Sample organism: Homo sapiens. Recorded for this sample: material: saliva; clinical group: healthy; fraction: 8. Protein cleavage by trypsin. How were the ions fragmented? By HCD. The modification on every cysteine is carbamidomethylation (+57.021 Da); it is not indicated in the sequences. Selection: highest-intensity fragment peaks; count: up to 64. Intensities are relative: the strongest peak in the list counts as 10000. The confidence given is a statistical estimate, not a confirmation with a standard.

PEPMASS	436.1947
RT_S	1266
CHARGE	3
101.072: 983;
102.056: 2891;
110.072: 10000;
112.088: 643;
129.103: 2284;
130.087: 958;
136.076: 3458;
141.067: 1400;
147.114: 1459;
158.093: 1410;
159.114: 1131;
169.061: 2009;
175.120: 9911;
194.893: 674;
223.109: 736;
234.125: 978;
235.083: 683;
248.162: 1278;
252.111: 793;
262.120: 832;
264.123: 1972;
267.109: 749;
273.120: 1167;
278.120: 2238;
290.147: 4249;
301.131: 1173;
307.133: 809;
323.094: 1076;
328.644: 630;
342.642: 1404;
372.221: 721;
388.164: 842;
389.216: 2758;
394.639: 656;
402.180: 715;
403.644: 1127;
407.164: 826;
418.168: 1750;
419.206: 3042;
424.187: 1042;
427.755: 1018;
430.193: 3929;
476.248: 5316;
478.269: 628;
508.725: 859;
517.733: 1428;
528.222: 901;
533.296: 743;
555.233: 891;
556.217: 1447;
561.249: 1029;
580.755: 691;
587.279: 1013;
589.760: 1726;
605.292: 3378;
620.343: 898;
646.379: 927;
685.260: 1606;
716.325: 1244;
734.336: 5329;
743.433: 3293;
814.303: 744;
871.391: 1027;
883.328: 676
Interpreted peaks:
110.072	immonium H
175.120	y1
734.336	y6
476.248	y4
290.147	y2
430.193	precursor-H2O(3+)
136.076	immonium Y
605.292	y5
102.056	immonium E
389.216	y3
278.120	b5-H2O(2+)
169.061	b2-NH3
589.760	y10(2+)
685.260	b6-NH3
556.217	b5-NH3
517.733	y8(2+)
158.093	a2
342.642	b6-H2O(2+)
716.325	y6-H2O
301.131	YH internal
273.120	b3
561.249	y9(2+)
871.391	y7
587.279	y5-H2O
101.072	a1
555.233	b5-H2O
508.725	y8-H2O(2+)
388.164	SYH internal
407.164	b7-H2O(2+)
267.109	HE internal
814.303	b7-NH3
580.755	y10-H2O(2+)
112.088	immonium R-NH3
Best match: QGSYHEQ(deam)SVDR
P(correct): 0.99
Modifications: deamidation on Q7
Error: +2.8 ppm
Protein's organism: Homo sapiens